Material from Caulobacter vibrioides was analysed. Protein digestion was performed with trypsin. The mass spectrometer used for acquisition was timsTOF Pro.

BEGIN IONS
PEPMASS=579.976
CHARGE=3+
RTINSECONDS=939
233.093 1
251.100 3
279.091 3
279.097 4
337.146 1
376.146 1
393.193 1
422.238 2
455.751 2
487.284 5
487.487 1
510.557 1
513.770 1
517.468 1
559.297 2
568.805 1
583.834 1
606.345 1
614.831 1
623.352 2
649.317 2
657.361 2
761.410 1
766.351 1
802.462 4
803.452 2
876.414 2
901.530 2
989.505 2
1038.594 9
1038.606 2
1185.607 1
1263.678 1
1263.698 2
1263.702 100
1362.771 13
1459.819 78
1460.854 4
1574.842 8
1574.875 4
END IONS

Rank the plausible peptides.
YDPVPQHVADEVIKK, 99%

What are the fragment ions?
a2+	251.100
b2+	279.097
b3+	376.146
internal PVPQ	422.238
internal PVPQH	559.297
y10++	583.834
y11-H2O++	623.352
y7+	802.462
y8+	901.530
y9+	1038.594
y11+	1263.702
y12+	1362.771
y13+	1459.819
y14+	1574.842